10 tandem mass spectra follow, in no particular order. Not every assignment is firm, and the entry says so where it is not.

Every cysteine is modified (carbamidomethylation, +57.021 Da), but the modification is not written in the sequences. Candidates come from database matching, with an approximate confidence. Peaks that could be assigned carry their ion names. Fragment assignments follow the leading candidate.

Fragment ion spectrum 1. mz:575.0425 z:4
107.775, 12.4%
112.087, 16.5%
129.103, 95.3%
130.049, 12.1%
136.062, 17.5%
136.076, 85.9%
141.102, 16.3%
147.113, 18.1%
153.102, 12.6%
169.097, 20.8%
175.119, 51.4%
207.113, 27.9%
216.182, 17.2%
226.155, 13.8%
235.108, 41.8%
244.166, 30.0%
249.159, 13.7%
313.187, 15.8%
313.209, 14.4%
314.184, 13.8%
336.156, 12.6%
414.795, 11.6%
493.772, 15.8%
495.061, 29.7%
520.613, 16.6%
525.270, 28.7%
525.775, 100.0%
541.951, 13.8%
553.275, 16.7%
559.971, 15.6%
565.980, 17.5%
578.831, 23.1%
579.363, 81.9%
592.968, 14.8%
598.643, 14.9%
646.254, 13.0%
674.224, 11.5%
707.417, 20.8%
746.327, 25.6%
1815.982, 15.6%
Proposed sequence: unidentified

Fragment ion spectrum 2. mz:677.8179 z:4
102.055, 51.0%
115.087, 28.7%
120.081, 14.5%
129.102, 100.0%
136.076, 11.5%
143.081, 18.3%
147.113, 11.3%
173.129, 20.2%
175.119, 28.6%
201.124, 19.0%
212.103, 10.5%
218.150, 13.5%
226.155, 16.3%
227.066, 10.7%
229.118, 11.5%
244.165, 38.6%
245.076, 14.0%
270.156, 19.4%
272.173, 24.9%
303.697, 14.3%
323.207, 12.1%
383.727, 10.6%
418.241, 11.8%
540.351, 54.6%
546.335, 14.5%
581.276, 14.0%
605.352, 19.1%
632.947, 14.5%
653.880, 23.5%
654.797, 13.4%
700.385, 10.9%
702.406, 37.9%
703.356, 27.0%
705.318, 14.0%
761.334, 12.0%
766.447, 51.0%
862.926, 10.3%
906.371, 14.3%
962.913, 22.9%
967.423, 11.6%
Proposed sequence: none found

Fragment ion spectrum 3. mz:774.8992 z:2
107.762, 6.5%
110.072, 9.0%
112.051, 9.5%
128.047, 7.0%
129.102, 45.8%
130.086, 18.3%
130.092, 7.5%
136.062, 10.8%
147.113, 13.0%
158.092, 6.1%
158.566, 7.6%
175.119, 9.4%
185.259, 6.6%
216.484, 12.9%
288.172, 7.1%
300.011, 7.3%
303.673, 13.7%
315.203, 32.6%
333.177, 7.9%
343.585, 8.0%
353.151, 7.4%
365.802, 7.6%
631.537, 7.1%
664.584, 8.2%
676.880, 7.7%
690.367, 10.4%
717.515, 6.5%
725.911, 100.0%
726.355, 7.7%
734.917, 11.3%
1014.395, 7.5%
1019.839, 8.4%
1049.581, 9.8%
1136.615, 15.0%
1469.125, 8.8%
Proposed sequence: unassigned

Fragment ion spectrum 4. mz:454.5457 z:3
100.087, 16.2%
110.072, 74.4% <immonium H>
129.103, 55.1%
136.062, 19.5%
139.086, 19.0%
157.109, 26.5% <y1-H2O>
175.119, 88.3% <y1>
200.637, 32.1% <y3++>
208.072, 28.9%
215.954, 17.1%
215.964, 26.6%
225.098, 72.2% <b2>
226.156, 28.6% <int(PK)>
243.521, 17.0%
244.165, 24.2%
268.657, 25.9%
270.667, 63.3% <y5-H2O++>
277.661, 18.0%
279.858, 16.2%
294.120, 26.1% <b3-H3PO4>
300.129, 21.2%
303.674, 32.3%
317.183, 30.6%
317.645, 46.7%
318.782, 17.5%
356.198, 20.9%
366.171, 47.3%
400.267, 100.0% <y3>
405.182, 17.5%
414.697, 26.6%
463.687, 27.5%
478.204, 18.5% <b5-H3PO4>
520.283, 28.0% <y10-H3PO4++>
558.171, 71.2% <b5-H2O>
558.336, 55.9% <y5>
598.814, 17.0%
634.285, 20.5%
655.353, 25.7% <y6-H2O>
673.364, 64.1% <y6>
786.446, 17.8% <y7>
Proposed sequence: SHS(+79.97)PSIDGTPKR - 98%
From protein: Poly(A) polymerase gamma (PAPOLG, Q9BWT3); Position in protein: 646-657; Protein's organism: Homo sapiens

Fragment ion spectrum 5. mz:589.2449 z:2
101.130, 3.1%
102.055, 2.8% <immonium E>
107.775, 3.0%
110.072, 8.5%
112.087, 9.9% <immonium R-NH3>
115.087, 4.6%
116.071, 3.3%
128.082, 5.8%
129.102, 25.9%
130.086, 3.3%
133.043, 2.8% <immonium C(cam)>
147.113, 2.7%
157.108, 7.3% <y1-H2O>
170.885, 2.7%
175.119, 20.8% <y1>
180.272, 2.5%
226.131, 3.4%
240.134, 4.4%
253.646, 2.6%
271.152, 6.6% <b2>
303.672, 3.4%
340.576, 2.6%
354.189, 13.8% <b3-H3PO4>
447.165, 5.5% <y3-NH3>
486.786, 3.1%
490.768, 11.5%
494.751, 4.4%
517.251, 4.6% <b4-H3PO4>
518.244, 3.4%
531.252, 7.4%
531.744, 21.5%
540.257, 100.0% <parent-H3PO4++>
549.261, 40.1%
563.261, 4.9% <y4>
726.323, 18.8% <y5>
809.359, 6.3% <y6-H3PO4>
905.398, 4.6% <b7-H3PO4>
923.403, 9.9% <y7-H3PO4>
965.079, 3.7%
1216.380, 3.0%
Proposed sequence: RNT(+79.97)YVCER - 99%
From protein: Serine/threonine-protein kinase MARK1 (MARK1, Q9P0L2); Position in protein: 502-509; Protein's organism: Homo sapiens

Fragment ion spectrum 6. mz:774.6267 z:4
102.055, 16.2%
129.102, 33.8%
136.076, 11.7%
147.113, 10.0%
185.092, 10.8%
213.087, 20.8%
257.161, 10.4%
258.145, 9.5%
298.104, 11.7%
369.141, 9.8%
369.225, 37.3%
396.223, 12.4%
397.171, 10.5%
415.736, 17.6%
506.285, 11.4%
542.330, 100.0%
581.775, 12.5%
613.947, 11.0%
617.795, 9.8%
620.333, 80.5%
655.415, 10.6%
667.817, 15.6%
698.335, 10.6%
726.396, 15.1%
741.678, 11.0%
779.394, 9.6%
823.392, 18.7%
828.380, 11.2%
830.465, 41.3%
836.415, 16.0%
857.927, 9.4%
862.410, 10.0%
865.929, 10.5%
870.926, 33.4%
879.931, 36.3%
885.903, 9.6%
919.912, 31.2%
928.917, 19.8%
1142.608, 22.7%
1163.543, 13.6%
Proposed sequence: unidentified

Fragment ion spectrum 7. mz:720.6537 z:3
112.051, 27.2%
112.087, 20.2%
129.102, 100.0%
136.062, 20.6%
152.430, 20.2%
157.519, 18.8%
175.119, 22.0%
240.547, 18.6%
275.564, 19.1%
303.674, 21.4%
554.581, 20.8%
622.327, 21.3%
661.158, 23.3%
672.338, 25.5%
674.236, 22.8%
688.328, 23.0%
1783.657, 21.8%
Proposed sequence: unassigned

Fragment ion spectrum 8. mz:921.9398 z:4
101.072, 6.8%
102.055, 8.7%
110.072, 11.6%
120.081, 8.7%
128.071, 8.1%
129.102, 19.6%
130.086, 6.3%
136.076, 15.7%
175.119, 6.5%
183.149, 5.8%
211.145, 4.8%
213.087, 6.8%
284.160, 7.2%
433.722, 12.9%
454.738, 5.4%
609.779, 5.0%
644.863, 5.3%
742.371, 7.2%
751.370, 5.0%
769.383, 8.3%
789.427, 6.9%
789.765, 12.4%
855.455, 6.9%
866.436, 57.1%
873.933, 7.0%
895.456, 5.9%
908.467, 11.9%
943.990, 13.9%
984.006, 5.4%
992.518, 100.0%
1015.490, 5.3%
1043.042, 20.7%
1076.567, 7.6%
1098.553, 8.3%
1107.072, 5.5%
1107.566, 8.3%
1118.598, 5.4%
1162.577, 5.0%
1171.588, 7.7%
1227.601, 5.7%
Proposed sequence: unassigned

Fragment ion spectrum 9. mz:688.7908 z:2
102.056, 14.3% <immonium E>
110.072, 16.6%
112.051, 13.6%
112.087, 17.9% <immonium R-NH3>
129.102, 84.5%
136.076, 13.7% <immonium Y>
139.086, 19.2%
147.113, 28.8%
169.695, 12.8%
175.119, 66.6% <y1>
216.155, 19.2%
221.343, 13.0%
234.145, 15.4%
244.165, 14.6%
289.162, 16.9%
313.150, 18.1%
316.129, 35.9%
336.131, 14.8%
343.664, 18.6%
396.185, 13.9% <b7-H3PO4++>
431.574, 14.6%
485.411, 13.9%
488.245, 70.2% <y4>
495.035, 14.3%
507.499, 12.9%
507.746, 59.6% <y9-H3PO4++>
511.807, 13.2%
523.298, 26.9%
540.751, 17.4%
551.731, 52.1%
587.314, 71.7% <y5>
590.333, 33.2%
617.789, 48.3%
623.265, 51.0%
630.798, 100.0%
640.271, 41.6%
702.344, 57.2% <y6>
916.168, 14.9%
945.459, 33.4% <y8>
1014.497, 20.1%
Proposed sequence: YTS(+79.97)DKDVPSER - 98%
From protein: Pre-mRNA-splicing factor CWC22 homolog (CWC22, Q9HCG8); Position in protein: 784-794; Protein's organism: Homo sapiens

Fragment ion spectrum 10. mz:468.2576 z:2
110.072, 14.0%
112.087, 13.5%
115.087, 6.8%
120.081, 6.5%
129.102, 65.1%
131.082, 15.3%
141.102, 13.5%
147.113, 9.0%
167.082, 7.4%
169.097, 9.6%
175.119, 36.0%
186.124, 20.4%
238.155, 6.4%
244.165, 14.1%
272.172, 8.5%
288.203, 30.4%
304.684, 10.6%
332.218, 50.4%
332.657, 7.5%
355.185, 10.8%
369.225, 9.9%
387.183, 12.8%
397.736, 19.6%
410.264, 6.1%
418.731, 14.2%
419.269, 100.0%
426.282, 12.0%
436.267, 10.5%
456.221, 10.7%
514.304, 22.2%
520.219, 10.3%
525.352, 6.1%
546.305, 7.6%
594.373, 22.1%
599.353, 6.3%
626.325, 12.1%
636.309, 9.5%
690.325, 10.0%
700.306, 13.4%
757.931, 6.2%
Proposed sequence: no reliable match

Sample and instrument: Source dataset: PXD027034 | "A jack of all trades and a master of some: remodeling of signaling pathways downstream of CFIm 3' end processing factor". Organism: Homo sapiens. The measurements were made on Q Exactive HF.